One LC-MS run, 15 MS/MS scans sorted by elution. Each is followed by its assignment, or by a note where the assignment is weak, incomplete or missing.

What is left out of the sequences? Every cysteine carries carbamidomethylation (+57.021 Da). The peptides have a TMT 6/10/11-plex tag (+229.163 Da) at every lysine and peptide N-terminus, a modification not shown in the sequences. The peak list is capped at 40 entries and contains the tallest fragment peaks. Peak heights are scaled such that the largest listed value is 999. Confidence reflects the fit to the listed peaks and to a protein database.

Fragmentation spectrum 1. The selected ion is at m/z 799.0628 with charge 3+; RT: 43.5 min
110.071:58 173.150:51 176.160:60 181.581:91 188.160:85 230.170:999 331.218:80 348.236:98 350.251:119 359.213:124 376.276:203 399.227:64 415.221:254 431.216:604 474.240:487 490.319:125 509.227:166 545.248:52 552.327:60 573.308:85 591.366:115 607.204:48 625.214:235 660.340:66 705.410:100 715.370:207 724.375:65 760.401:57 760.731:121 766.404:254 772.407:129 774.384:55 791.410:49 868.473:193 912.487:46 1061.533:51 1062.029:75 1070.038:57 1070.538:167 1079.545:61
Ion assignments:
376.28,y1 +K
490.32,y2 +N
591.37,y3 +T
705.41,y4 +N
868.47,y5 +Y
359.21,b1 +E
474.24,b2 +D
573.31,b3 +V
660.34,b4 +S
774.38,b5 +N
912.49,y12-H3PO4²⁺
715.37,b9-H3PO4²⁺
331.22,a1
766.40,prec-H3PO4³⁺
230.17,cleaved tag
Matches:
1) EDVSNKS(+79.97)NDYNTNK (prob. 0.98)
Precursor error: -0.3 ppm

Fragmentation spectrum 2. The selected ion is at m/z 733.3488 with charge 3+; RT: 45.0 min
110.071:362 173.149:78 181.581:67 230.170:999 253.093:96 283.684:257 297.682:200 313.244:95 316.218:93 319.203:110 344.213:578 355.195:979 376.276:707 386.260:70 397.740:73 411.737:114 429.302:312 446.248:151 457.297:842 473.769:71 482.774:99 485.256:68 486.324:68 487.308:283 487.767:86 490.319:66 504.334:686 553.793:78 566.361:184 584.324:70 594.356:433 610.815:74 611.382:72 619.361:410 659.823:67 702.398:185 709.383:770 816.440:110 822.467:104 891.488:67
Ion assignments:
376.28,y1 +K
504.33,y2 +Q
619.36,y3 +D
344.21,b1 +N
457.30,b2 +L
594.36,b3 +H
297.68,b3²⁺
709.38,b4 +D
355.20,b4²⁺
822.47,b5 +L
411.74,b5²⁺
486.32,y2-H2O
487.31,y2-NH3
702.40,y4-CH4SO
816.44,y5-CH4SO
891.49,b6-H3PO4
446.25,b6-H3PO4²⁺
553.79,b8-H3PO4²⁺
610.82,b9-H3PO4²⁺
316.22,a1
429.30,a2
566.36,a3
253.09,int HD
110.07,Imm-H
230.17,cleaved tag
Matches:
1) NLHDLS(+79.97)TNNNM(+15.99)DQK (prob. 0.95)
Precursor error: +0.2 ppm

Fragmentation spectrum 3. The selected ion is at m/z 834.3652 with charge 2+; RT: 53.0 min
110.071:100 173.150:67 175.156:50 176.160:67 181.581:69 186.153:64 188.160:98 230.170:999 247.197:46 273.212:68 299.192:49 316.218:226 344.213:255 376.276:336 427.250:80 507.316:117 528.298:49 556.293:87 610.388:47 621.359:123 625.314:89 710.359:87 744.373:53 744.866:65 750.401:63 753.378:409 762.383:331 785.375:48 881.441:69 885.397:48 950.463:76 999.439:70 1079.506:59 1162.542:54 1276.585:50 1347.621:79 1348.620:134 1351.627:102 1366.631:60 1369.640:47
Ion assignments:
376.28,y1 +K
507.32,y2 +M
621.36,y3 +N
750.40,y4 +E
881.44,y5 +M
344.21,b1 +N
950.46,y6-H3PO4
1079.51,y7-H3PO4
427.25,b2-CH4SO
556.29,b3-CH4SO
316.22,a1
785.38,prec-H3PO4²⁺
230.17,cleaved tag
Matches:
1) NM(+15.99)ES(+79.97)MENMK (prob. 0.99)
Precursor error: -0.8 ppm

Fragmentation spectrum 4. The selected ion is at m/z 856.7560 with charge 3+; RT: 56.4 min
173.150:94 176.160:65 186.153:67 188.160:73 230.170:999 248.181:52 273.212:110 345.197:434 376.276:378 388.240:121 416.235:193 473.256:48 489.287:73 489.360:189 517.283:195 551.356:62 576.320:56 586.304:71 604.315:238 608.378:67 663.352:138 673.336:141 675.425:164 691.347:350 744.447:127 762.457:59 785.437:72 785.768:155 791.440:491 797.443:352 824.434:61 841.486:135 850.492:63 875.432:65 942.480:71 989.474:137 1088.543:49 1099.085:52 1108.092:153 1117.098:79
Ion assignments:
376.28,y1 +K
489.36,y2 +I
675.43,y4 +GE
345.20,b1 +D
416.24,b2 +A
517.28,b3 +T
604.32,b4 +S
691.35,b5 +S
875.43,b7 +PS
989.47,b8 +N
1088.54,b9 +V
744.45,y5-H3PO4
551.36,y6-H3PO4²⁺
608.38,y7-H3PO4²⁺
586.30,b4-H2O
673.34,b5-H2O
388.24,a2
489.29,a3
576.32,a4
663.35,a5
230.17,cleaved tag
Matches:
1) DATSSPSNVS(+79.97)NKS(+79.97)GEIK (prob. 0.99)
Precursor error: -1.1 ppm

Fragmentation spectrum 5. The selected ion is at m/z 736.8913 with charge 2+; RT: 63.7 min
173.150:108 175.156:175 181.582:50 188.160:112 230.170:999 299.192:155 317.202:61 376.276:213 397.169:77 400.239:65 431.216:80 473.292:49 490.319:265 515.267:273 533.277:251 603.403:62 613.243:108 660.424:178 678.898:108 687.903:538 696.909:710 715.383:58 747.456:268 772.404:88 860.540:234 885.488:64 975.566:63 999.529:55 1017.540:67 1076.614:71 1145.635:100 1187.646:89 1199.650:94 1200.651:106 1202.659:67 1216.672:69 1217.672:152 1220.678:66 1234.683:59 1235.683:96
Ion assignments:
376.28,y1 +K
490.32,y2 +N
603.40,y3 +I
660.42,y4 +G
747.46,y5 +S
860.54,y6 +I
975.57,y7 +D
1076.61,y8 +T
397.17,b1 +S(+79.97)
613.24,b3 +TD
473.29,y2-NH3
400.24,b2-H3PO4
515.27,b3-H3PO4
715.38,b5-H3PO4
772.40,b6-H3PO4
885.49,b7-H3PO4
999.53,b8-H3PO4
687.90,prec-H3PO4²⁺
230.17,cleaved tag
Matches:
1) S(+79.97)TDISGINK (prob. 0.98)
Precursor error: -0.6 ppm

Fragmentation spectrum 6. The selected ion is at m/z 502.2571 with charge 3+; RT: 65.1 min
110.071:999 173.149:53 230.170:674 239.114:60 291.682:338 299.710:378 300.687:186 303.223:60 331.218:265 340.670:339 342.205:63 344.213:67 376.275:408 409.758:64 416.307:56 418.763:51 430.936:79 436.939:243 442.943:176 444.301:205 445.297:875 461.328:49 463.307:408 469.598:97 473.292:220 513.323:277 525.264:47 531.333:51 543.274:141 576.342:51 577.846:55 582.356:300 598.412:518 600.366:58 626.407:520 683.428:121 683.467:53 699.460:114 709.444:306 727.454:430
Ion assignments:
376.28,y1 +K
543.27,y2 +S(+79.97)
340.67,y3²⁺ +H
331.22,b1 +T
444.30,b2 +L
445.30,y2-H3PO4
525.26,y2-H2O
582.36,y3-H3PO4
291.68,y3-H3PO4²⁺
342.21,y4-H3PO4²⁺
513.32,b3-H3PO4
626.41,b4-H3PO4
727.45,b5-H3PO4
303.22,a1
416.31,a2
469.60,prec-H3PO4³⁺
239.11,int TH
110.07,Imm-H
230.17,cleaved tag
Matches:
1) TLS(+79.97)LTHS(+79.97)K (prob. 0.90)
2) TLSLT(+79.97)HS(+79.97)K (prob. 0.10)
Same sequence; the site is what is uncertain.
Precursor error: -0.7 ppm

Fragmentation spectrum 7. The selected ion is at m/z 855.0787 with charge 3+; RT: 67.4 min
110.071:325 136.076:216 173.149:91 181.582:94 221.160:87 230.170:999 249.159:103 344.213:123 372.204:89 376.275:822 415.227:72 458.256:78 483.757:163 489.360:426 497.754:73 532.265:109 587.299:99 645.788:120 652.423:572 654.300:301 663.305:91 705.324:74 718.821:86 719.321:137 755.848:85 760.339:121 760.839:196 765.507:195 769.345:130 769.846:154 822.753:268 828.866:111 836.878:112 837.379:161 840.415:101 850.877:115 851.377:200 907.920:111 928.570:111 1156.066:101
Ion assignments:
376.28,y1 +K
489.36,y2 +I
652.42,y3 +Y
765.51,y4 +I
928.57,y5 +Y
344.21,b1 +N
458.26,b2 +N
587.30,b3 +E
372.20,b4²⁺ +R
497.75,b6²⁺ +NH
840.42,b5-NH3
532.27,b7-H3PO4²⁺
654.30,b9-H3PO4²⁺
718.82,b10-H3PO4²⁺
769.35,b11-H3PO4²⁺
850.88,b12-H3PO4²⁺
110.07,Imm-H
136.08,Imm-Y
230.17,cleaved tag
719.32,b10-H3PO4²⁺+i
769.85,b11-H3PO4²⁺+i
851.38,b12-H3PO4²⁺+i
Matches:
1) NNERNHS(+79.97)EDETYIYIK (prob. 0.99)
Precursor error: -0.6 ppm

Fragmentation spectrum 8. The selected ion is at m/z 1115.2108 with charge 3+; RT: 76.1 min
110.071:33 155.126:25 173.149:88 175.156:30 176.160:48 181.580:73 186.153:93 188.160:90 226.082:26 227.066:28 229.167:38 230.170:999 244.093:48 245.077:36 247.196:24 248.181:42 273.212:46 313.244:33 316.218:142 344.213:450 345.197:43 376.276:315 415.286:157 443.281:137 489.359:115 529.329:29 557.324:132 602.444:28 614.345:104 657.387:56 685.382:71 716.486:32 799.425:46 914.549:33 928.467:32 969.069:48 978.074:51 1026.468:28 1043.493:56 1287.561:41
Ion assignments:
376.28,y1 +K
489.36,y2 +I
602.44,y3 +I
716.49,y4 +N
344.21,b1 +N
443.28,b2 +V
557.32,b3 +N
614.35,b4 +G
685.38,b5 +A
799.43,b6 +N
928.47,b7 +E
1043.49,b8 +D
1287.56,b10 +ED
914.55,y6-H3PO4
1026.47,b8-NH3
316.22,a1
415.29,a2
529.33,a3
657.39,a5
226.08,int NE-H2O
227.07,int ED-H2O
244.09,int NE
245.08,int ED
230.17,cleaved tag
Matches:
1) NVNGANEDEDQIDDESKS(+79.97)ENIIK (prob. 0.80)
2) NVNGANEDEDQIDDES(+79.97)KSENIIK (prob. 0.20)
Same sequence; the site is what is uncertain.

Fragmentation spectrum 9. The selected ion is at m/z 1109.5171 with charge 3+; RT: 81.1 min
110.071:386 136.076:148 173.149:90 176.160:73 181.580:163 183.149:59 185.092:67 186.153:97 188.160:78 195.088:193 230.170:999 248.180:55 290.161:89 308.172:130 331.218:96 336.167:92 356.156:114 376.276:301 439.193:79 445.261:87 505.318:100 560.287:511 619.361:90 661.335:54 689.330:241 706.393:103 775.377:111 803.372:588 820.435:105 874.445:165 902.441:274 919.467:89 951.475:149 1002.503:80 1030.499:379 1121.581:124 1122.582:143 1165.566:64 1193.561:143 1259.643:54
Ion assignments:
376.28,y1 +K
505.32,y2 +E
619.36,y3 +N
706.39,y4 +S
820.44,y5 +N
951.48,y6 +M
1121.58,y8 +GI
331.22,b1 +T
445.26,b2 +N
560.29,b3 +D
689.33,b4 +E
803.37,b5 +N
902.44,b6 +V
1030.50,b7 +Q
1193.56,b8 +Y
661.34,a4
775.38,a5
874.45,a6
1002.50,a7
1165.57,a8
195.09,int HG
308.17,int IHG
110.07,Imm-H
136.08,Imm-Y
230.17,cleaved tag
1122.58,y8+i
Matches:
1) TNDENVQYPS(+79.97)GNTEPIHGIMNSNEK (prob. 0.55)
2) TNDENVQYPSGNT(+79.97)EPIHGIMNSNEK (prob. 0.45)
Same sequence; the site is what is uncertain.

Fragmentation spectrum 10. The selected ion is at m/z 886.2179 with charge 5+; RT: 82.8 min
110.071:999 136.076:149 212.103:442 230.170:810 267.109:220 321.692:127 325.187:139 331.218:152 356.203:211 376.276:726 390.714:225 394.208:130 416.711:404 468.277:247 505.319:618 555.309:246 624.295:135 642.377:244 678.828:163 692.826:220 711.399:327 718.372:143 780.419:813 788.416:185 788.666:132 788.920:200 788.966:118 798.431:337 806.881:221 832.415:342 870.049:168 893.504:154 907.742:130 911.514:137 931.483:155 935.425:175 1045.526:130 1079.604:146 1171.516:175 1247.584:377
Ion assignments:
376.28,y1 +K
505.32,y2 +E
642.38,y3 +H
321.69,y3²⁺
331.22,b1 +T
468.28,b2 +H
555.31,b3 +S
718.37,b4 +Y
832.42,b5 +N
416.71,b5²⁺
931.48,b6 +V
1045.53,b7 +N
1247.58,b9 +SD
624.30,b9²⁺
692.83,b10²⁺ +H
806.88,b12²⁺ +LD
935.43,b14²⁺ +EQ
711.40,y4-H3PO4
356.20,y4-H3PO4²⁺
798.43,y5-H3PO4
911.51,y6-H3PO4
212.10,int PN
267.11,int EH
325.19,int PNI
110.07,Imm-H
136.08,Imm-Y
230.17,cleaved tag
Matches:
1) THSYNVNSDHLDEQNNNEHELTSPNISVLSS(+79.97)HEK (prob. 0.85)
2) THSYNVNSDHLDEQNNNEHELTSPNISVLS(+79.97)SHEK (prob. 0.15)
Same sequence; the site is what is uncertain.
Precursor error: +0.6 ppm

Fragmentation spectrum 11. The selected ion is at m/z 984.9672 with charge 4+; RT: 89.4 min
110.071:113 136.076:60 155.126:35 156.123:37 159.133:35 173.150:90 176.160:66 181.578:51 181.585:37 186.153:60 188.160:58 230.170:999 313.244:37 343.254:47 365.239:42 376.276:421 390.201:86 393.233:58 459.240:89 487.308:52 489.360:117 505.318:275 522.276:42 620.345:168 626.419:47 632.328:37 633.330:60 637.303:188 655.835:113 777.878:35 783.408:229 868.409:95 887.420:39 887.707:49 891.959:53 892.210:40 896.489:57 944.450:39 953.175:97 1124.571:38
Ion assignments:
376.28,y1 +K
505.32,y2 +E
620.35,y3 +D
783.41,y4 +Y
896.49,y5 +I
1124.57,y7 +NN
393.23,b1 +Y
522.28,b2 +E
637.30,b3 +D
655.84,b7²⁺
487.31,y2-H2O
365.24,a1
136.08,Imm-Y
230.17,cleaved tag
Matches:
1) YEDSKNDENYKNS(+79.97)DDDINNIYDEK (prob. 0.70)
2) YEDSKNDENY(+79.97)KNSDDDINNIYDEK (prob. 0.15)
Same sequence; the site is what is uncertain.

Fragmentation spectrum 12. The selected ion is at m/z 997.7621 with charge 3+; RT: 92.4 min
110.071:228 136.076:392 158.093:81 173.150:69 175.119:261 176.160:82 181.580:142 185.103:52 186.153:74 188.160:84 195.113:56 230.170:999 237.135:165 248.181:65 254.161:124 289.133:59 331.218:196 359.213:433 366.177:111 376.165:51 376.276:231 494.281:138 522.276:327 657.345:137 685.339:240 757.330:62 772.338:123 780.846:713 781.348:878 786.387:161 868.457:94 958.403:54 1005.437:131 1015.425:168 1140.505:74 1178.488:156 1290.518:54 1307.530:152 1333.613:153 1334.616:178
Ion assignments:
175.12,y1 +R
757.33,y6
958.40,y8 +SN
1015.43,y9 +G
1178.49,y10 +Y
1307.53,y11 +E
780.85,y13²⁺ +PR
359.21,b1 +E
522.28,b2 +Y
685.34,b3 +Y
786.39,b4 +T
158.09,y1-NH3
289.13,y2-NH3
376.17,y3-NH3
772.34,y13-NH3²⁺
1333.61,b9-H3PO4
331.22,a1
494.28,a2
657.35,a3
254.16,int PR
136.08,Imm-Y
230.17,cleaved tag
781.35,y13²⁺+i
1334.62,b9-H3PO4+i
Matches:
1) EYYTYS(+79.97)SIDPREYGSNSNYSMR (prob. 0.60)
2) EYYTYSS(+79.97)IDPREYGSNSNYSMR (prob. 0.30)
Same sequence; the site is what is uncertain.

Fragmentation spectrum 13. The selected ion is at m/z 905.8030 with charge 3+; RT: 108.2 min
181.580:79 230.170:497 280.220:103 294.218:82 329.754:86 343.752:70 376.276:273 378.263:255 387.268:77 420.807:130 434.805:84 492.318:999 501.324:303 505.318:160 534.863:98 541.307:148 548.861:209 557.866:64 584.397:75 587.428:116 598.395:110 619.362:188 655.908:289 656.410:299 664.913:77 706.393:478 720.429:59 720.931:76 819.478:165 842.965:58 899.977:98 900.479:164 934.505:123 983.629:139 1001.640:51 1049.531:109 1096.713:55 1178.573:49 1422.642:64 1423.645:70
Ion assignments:
376.28,y1 +K
505.32,y2 +E
619.36,y3 +N
706.39,y4 +S
819.48,y5 +I
934.51,y6 +D
1049.53,y7 +D
1178.57,y8 +E
1422.64,y10 +DE
587.43,b1 +K
294.22,b1²⁺
343.75,b2²⁺ +V
541.31,b5²⁺ +S(+79.97)ID
378.26,b3-H3PO4²⁺
434.81,b4-H3PO4²⁺
983.63,b5-H3PO4
492.32,b5-H3PO4²⁺
1096.71,b6-H3PO4
548.86,b6-H3PO4²⁺
598.40,b7-H3PO4²⁺
655.91,b8-H3PO4²⁺
720.43,b9-H3PO4²⁺
899.98,b12-H3PO4²⁺
230.17,cleaved tag
656.41,b8-H3PO4²⁺+i
720.93,b9-H3PO4²⁺+i
900.48,b12-H3PO4²⁺+i
1423.65,y10+i
Matches:
1) KVS(+79.97)IDLVDEEDDISNEK (prob. 0.99)
Precursor error: -0.0 ppm

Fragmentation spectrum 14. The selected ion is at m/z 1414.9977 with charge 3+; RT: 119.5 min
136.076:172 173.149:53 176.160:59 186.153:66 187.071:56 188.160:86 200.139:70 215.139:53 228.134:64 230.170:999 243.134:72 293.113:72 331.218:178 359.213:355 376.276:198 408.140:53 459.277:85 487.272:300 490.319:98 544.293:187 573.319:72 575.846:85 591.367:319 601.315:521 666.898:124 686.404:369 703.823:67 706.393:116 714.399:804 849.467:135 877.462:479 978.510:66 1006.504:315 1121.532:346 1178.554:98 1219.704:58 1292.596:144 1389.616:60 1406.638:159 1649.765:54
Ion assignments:
376.28,y1 +K
490.32,y2 +N
591.37,y3 +T
706.39,y4 +D
575.85,y6²⁺ +SK
359.21,b1 +E
487.27,b2 +Q
544.29,b3 +G
601.32,b4 +G
714.40,b5 +L
877.46,b6 +Y
1006.50,b7 +E
1219.70,y7-H3PO4
666.90,y8-H3PO4²⁺
331.22,a1
459.28,a2
573.32,a4
686.40,a5
849.47,a6
978.51,a7
187.07,int GE
200.14,int NI-CO
215.14,int IE-CO
228.13,int NI
243.13,int IE
293.11,int YE
136.08,Imm-Y
230.17,cleaved tag
Matches:
1) EQGGLYENGNNIEIVGEENIES(+79.97)DIS(+79.97)SKDTNK (prob. 0.70)
2) EQGGLYENGNNIEIVGEENIES(+79.97)DISS(+79.97)KDTNK (prob. 0.15)
Same sequence; the site is what is uncertain.

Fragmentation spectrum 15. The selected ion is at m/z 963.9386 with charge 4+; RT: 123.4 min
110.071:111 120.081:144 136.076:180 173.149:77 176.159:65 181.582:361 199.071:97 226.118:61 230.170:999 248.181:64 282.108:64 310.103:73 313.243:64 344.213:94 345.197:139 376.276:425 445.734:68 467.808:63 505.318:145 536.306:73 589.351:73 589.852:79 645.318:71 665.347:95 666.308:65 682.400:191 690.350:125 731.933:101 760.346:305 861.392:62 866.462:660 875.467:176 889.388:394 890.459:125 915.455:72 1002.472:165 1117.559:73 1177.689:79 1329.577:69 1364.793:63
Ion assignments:
376.28,y1 +K
467.81,y4²⁺ +NSK
1177.69,y6 +NE
589.35,y6²⁺
682.40,y8²⁺ +SV
731.93,y9²⁺ +V
345.20,b1 +D
645.32,b3 +WN
760.35,b4 +D
889.39,b5 +E
1002.47,b6 +I
1329.58,b9-H3PO4
861.39,a5
120.08,Imm-F
136.08,Imm-Y
230.17,cleaved tag
589.85,y6²⁺+i
Matches:
1) DWNDEIES(+79.97)EFYS(+79.97)EENNVSVNENSKK (prob. 0.45)
2) DWNDEIES(+79.97)EFY(+79.97)SEENNVSVNENSKK (prob. 0.30)
3) DWNDEIESEFY(+79.97)S(+79.97)EENNVSVNENSKK (prob. 0.10)
Same sequence; the site is what is uncertain.

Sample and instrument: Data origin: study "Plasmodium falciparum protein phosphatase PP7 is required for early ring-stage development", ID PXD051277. Source organism: Plasmodium falciparum 3D7. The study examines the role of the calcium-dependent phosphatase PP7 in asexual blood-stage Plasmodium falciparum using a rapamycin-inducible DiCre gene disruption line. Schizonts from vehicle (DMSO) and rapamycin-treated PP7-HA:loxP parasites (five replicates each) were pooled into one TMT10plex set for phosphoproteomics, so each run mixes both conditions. Sample details: strain: 3D7 DiCre PP7-HA:loxP; material: schizonts (saponin-lysed parasite pellet); medium: RPMI 1640 with Albumax II in human erythrocytes; extract: SMOAC phosphopeptide enrichment, basic reversed-phase fractionation; tmt channels: vehicle (DMSO) vs rapamycin-induced PP7 disruption, 5 each; fraction: fraction 4. The digestion used trypsin. Note that the data were acquired on Orbitrap Eclipse with HCD fragmentation.